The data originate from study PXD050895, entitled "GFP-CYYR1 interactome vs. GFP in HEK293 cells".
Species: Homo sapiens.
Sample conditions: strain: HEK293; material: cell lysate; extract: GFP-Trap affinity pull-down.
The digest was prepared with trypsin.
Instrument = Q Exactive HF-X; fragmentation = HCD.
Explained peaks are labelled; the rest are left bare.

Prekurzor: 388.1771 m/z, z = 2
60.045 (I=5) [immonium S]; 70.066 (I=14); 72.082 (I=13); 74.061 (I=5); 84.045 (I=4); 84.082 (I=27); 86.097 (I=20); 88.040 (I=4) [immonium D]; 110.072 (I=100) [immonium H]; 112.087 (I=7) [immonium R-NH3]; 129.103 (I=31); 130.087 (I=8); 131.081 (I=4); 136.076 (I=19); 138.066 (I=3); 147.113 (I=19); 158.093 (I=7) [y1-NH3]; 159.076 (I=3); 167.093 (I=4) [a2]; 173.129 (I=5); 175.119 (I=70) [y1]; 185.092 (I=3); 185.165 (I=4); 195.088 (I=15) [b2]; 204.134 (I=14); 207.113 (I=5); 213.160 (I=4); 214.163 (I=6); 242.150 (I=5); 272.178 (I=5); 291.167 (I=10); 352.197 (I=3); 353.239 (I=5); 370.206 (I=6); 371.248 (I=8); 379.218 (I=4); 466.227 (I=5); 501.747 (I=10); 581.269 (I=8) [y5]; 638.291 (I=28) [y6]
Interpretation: HGGFSDR [0.98]
Modified residues: none | Monoisotopic mass: 774.3409 Da | Protein: Integrator complex assembly factor WDR73 (WDR73, Q6P4I2) | Protein positions: 78-84 | Observed mass: 774.340 Da | Order taken from the database: G3-D6